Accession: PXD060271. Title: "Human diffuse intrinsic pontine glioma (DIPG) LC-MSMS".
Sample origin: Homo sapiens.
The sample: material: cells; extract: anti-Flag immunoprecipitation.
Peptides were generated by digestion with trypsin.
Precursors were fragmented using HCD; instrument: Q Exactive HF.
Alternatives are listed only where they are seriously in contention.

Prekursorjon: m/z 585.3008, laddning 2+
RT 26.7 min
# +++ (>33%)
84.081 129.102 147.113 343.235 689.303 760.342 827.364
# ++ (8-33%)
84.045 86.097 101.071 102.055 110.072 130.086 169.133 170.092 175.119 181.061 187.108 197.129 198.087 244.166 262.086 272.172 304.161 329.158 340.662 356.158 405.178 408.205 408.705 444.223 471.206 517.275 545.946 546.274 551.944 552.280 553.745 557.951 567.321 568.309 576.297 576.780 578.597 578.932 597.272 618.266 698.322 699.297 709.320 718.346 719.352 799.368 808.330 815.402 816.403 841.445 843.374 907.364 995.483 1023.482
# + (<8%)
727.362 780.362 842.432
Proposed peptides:
1. [+57.0215]-RDPGNTEPVK | about even, 40%
2. RD[+57.0215]PGNTEPVK | less likely, 25%
These differ only in where the modification sits.
Annotation, taking the likeliest candidate: y1 +K (147.113), y3 +PV (343.235), y8 (841.445), b2 +[+57.0215]-RD (329.158), b5 +PGN (597.272), b6 +T (698.322), b7 +E (827.364), b9 +PV (1023.482), y1-18 (129.102), y1-17 (130.086), y7-17 (727.362), b6-18^2 (340.662), b7-18^2 (405.178), a7 (799.368), prec-18^2 (576.297), immonium E-18 (84.045), immonium K-17 (84.081), immonium E (102.055)